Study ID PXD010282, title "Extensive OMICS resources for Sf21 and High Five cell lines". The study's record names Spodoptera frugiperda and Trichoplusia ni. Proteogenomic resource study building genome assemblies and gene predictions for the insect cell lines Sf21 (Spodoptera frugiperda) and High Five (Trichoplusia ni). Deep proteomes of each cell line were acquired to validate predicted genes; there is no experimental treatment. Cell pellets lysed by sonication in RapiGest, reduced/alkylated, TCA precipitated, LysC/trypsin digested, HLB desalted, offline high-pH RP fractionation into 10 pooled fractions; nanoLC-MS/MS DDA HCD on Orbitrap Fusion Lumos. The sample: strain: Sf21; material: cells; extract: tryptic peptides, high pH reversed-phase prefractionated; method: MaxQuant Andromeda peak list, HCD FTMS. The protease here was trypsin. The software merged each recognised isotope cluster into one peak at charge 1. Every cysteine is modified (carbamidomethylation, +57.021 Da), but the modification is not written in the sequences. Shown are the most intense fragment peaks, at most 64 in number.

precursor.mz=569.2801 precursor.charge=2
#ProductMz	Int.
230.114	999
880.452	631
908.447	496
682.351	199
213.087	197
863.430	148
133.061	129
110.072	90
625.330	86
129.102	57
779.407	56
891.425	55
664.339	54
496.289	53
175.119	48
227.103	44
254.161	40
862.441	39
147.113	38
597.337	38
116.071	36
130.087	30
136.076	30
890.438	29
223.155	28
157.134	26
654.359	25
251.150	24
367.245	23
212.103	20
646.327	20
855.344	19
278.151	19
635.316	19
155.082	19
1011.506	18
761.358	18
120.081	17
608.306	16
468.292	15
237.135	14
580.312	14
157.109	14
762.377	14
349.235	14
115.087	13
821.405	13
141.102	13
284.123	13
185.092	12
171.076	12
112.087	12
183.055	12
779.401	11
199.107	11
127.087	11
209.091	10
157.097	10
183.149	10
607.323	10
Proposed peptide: RPLEEGPEPN
Conf.: secure
Other possibilities: none
Modifications: none; Molecular formula: C48H76N14O18; Theoretical neutral mass: 1136.5462 Da; Error: -0.5 ppm; Intensity explained: 79%; Backbone bonds with an ion: 8 of 9; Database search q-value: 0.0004; Precursor neutral mass: 1136.546 Da; Peptide ends: one end was not made by the enzyme; Residues whose order the peaks leave open: R1-P2
Fragment matches: y1 (133.061), y2 (230.114), b2 (254.161), b3 (367.245), b4 (496.289), b5 (625.330), b6 (682.351), b7 (779.407), b8 (908.447), y2-H2O (212.103), y2-NH3 (213.087), b2-NH3 (237.135), b3-H2O (349.235), b5-H2O (607.323), b5-NH3 (608.306), b6-H2O (664.339), b7-NH3 (762.377), b8-H2O (890.438), b8-NH3 (891.425), a4 (468.292), a5 (597.337), a6 (654.359), a8 (880.452), internal GP-CO (127.087), internal GP (155.082), internal PE-CO (199.107), internal PE-H2O (209.091), internal PE (227.103), internal EGP (284.123), immonium R-NH3 (112.087)